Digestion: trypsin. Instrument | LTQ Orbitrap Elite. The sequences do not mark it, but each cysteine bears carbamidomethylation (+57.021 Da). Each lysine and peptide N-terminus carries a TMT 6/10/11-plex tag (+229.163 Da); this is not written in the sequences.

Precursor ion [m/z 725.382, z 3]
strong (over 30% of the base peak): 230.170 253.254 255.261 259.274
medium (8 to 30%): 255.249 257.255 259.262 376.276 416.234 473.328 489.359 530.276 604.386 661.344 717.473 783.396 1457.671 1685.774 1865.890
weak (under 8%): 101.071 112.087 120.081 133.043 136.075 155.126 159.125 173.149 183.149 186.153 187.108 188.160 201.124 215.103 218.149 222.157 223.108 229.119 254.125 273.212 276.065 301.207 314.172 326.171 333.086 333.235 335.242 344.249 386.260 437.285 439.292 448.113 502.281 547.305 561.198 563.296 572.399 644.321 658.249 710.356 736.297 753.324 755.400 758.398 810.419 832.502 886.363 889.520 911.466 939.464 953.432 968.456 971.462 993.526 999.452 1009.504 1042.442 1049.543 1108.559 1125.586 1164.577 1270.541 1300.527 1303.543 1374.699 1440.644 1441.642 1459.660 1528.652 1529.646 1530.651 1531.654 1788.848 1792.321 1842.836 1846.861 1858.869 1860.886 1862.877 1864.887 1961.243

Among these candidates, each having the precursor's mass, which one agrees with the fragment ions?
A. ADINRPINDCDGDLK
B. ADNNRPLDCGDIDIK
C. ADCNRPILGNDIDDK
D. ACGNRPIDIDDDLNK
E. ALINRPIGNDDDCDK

Selected: B, ADNNRPLDCGDIDIK. Match counts for b and y ions: 6 for A, 16 for B, 3 for C, 2 for D and 3 for E.

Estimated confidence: 0.99
Ions assigned:
- immonium R-NH3, 112.087
- immonium C(cam), 133.043
- tag ion, 230.170
- a1, 273.212
- b1, 301.207
- internal PLD, 326.171
- internal DCG, 333.086
- y1, 376.276
- b2, 416.234
- internal DCGD, 448.113
- y2, 489.359
- a3, 502.281
- b3, 530.276
- b8 2+, 563.296
- y3, 604.386
- b4, 644.321
- internal PLDCGD, 658.249
- y4, 717.473
- b5-NH3, 783.396
- y5, 832.502
- y6, 889.520
- b7-NH3, 993.526
- y7, 1049.543
- b8-NH3, 1108.559
- b8, 1125.586
- y8, 1164.577
- b11-NH3, 1440.644
- b11-NH3 13C, 1441.642
- b11, 1457.671
- b13, 1685.774